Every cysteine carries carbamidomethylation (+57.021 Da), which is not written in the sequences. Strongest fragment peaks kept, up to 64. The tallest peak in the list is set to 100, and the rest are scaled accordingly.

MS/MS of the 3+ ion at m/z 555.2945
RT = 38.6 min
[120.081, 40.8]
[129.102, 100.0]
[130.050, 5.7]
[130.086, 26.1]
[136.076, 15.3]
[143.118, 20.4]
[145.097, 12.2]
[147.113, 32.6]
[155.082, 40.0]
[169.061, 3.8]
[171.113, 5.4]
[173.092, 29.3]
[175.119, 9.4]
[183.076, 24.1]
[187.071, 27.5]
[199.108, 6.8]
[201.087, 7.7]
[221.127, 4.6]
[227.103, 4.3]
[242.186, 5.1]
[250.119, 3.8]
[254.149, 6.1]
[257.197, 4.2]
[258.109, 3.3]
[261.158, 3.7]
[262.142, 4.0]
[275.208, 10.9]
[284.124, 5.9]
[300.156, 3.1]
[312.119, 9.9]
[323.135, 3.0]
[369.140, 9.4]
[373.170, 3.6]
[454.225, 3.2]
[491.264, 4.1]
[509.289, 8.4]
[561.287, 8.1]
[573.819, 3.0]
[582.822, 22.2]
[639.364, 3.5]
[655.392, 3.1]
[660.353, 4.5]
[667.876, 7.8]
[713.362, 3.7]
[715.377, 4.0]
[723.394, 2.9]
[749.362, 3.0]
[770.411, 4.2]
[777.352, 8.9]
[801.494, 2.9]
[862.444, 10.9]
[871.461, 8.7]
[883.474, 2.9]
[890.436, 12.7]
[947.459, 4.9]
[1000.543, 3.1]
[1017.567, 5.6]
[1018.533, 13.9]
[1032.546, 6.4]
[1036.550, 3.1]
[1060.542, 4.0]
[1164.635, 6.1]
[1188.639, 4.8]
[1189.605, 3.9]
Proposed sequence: EAEGIFTDREQLKK, probability 99%
Modified residues: none; Error: +2.4 ppm; Bonds covered: 8 of 13; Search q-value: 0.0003; Organism: Treponema denticola; Measured neutral mass: 1662.862 Da
Assigned peaks:
m/z 147.113: y1
m/z 275.208: y2
m/z 801.494: y6
m/z 1017.567: y8
m/z 509.289: y8++
m/z 1164.635: y9
m/z 582.822: y9++
m/z 639.364: y10++
m/z 667.876: y11++
m/z 201.087: b2
m/z 129.102: y1-H2O
m/z 130.086: y1-NH3
m/z 257.197: y2-H2O
m/z 1000.543: y8-NH3
m/z 573.819: y9-H2O++
m/z 723.394: y12-H2O++
m/z 183.076: b2-H2O
m/z 312.119: b3-H2O
m/z 369.140: b4-H2O
m/z 173.092: a2
m/z 258.109: int. AEG
m/z 300.156: int. EGI
m/z 120.081: imm(F)

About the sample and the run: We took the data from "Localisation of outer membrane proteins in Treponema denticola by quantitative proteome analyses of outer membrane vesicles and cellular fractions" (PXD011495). The sample analysed here came from Treponema denticola ATCC 35405. Sample conditions: strain: ATCC 35405. The proteins were cleaved with trypsin. Measured on Q Exactive.